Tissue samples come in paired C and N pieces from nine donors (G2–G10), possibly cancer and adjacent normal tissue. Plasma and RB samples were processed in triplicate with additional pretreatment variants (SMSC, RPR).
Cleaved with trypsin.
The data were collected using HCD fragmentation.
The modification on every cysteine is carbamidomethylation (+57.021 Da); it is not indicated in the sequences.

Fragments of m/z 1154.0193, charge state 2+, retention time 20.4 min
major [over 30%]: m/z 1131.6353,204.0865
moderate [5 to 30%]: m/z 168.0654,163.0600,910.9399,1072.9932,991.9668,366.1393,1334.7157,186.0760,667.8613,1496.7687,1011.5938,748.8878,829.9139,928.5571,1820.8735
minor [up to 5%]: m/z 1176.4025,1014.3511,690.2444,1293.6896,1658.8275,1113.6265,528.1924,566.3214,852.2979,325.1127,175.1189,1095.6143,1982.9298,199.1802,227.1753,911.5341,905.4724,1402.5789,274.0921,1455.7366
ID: IILN(+1378.48)QTAR
Est. probability: 90%
Other candidates: nothing close
PTMs: an N-glycan of composition HexNAc2Hex6 on N4
Chemical formula: C92H159N15O52
Monoisotopic mass: 2306.0259 Da
Matched intensity: 76%
Precursor neutral mass: 2306.024 Da
Residues whose order the peaks leave open: L3-A7
Annotation: 168.0654: HexNAc-2H2O, 175.1189: y1, 186.0760: HexNAc-H2O, 199.1802: a2, 204.0865: HexNAc, 227.1753: b2, 366.1393: HexHexNAc, 528.1924: Hex2HexNAc, 566.3214: Y1 2+, 667.8613: Y2 2+, 748.8878: Y3 2+, 829.9139: Y4 2+, 910.9399: Y5 2+, 928.5571: Y0, 1131.6353: Y1, 1334.7157: Y2, 1496.7687: Y3, 1658.8275: Y4, 1820.8735: Y5